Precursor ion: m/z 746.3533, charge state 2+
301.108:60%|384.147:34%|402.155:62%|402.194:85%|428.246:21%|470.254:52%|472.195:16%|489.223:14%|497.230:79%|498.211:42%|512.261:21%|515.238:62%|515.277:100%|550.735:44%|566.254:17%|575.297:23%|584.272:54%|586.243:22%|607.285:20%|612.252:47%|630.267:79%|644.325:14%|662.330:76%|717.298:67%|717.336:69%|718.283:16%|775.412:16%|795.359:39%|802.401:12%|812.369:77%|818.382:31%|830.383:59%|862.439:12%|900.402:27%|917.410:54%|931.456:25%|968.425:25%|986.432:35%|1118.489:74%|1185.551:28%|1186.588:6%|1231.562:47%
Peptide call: NGETLDSISSNLLE, 99%
PTMs: none | Calculated mass: 1490.7100 Da | Protein: Laccase BP76 (A0A0S3AND7) | Location: 562-575 | Observed mass: 1490.692 Da | Residues the ladder does not order: N1-E3, S10-N11, L13-E14
Fragment assignments:
b3: 301.108
b4-H2O: 384.147
b4: 402.155
int ISSN: 402.194
int SNLL: 428.246
y4-H2O: 470.254
b5-H2O: 497.230
b5-NH3: 498.211
b5: 515.238
y5: 575.297
b6-H2O: 612.252
b6: 630.267
y6-H2O: 644.325
y6: 662.330
b7: 717.298
y7: 775.412
b8-H2O: 812.369
b8: 830.383
y8: 862.439
b9: 917.410
b10-H2O: 986.432
b11: 1118.489
b12: 1231.562

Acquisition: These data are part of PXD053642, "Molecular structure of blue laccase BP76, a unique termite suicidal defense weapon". Sample from Neocapritermes taracua. The proteins underwent trypsin digestion. Instrument = timsTOF SCP.